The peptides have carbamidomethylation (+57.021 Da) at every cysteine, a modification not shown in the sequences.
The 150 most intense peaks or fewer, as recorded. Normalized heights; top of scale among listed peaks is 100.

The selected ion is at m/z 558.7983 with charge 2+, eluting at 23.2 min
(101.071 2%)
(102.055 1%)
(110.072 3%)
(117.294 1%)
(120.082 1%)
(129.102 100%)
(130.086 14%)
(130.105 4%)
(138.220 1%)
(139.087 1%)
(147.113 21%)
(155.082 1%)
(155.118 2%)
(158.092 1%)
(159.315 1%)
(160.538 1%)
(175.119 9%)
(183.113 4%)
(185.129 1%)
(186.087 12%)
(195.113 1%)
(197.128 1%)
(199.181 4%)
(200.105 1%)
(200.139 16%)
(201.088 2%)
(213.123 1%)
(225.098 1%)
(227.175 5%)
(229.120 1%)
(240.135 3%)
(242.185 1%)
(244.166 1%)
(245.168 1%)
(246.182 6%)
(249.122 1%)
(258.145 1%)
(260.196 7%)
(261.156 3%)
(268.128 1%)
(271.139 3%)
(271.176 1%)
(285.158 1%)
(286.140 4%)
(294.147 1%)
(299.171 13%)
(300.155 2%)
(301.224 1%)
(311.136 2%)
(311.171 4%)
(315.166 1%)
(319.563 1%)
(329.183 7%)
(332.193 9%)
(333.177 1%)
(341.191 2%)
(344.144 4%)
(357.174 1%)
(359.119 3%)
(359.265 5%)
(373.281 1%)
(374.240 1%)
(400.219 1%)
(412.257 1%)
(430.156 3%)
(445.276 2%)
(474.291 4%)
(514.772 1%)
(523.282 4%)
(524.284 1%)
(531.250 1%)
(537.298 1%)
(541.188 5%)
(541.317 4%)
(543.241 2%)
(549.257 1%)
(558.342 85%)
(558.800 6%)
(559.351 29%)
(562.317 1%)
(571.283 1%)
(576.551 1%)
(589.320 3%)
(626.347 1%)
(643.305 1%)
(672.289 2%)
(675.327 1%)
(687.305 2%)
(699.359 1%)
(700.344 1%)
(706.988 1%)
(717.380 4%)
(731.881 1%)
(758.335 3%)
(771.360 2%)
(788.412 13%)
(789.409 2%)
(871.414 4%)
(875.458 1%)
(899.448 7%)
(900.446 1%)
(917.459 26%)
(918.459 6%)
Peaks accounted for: 129.102 -> y1-H2O; 917.459 -> y8; 147.113 -> y1; 200.139 -> b2; 130.086 -> y1-NH3; 788.412 -> y7; 329.183 -> b3; 899.448 -> y8-H2O; 558.800 -> parent(2+); 918.459 -> y8 M+1; 246.182 -> y2; 359.265 -> y3; 344.144 -> int DDL; 717.380 -> y6; 871.414 -> b8; 474.291 -> y4; 523.282 -> y9(2+); 130.105 -> y1-H2O M+1; 183.113 -> b2-NH3; 311.171 -> b3-H2O; 589.320 -> y5; 758.335 -> b7; 359.119 -> int QDD; 430.156 -> int AQDD; 101.071 -> imm. Q; 789.409 -> y7 M+1; 700.344 -> y6-NH3; 900.446 -> y8-H2O M+1; 643.305 -> b6; 102.055 -> imm. E; 514.772 -> y9-NH3(2+); 400.219 -> b4
Interpretation: AKEAQDDLVK, probability 0.99
PTMs: none
Elemental formula: C47H81N13O18
Theoretical neutral mass: 1115.5823 Da
Explained intensity: 52%
Cleavages seen: 9 of 9
Observed mass: 1115.582 Da
Residues whose order the peaks leave open: none

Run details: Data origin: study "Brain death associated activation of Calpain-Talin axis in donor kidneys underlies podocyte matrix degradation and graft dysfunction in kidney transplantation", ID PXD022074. Species sampled: Homo sapiens. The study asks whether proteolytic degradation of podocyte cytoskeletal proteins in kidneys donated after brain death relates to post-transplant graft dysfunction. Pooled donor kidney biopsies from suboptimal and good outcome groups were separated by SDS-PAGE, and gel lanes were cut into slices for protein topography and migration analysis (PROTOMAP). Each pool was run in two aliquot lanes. Experimental condition: run type: fraction series; material: kidney cortex biopsy, pooled; fraction: gel slice 10. Digested with trypsin. For these measurements the instrument was Q Exactive HF.